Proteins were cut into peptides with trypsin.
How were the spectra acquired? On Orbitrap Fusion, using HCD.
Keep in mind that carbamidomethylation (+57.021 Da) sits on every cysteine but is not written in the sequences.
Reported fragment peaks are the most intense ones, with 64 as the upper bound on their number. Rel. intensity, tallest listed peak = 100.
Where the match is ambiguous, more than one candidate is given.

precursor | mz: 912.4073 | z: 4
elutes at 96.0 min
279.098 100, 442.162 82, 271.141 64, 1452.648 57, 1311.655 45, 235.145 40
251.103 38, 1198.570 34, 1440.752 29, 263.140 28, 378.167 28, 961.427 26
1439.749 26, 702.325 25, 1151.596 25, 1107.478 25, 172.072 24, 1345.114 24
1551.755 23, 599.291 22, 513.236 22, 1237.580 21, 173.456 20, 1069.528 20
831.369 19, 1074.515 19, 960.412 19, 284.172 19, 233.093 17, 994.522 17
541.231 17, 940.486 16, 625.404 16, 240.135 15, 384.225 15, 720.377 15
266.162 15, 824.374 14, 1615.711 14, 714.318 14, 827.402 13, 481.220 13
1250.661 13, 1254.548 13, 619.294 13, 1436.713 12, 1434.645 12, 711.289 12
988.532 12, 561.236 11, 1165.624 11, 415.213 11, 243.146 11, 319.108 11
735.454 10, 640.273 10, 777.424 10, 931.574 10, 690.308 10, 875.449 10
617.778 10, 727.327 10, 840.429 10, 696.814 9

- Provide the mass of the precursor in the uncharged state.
  First m/z − 1.00728, then × 4: 3645.600 Da.

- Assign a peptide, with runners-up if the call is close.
  * YDYVVSACPSCTHQLHLYPTFFEEGTEMHK: 99%

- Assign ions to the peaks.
  b(2): 279.098
b(3): 442.162
y(12): 1452.648
a(2): 251.103
int. DYV: 378.167
y(6): 702.325
y(9): 1107.478
y(22)^2: 1345.114
a(4): 513.236
y(7): 831.369
y(8): 960.412
y(2): 284.172
b(4): 541.231
y(2)-H2O: 266.162
y(13): 1615.711
y(10): 1254.548
y(12)-H2O: 1434.645
int. PSCTHQ: 711.289
y(3): 415.213
int. SAC: 319.108
b(6): 727.327

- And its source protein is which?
  Putative iron-sulfur cluster-binding protein (HMPREF0397_1653, D5REL8), residues 545 to 574.

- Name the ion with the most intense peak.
  At m/z 279.098 the ion is b(2), which denotes the first 2 residues (YD), charge 1+.

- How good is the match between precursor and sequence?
  Compared with the calculated m/z (912.4074), the error amounts to -0.1 ppm.

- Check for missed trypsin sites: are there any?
  It has none.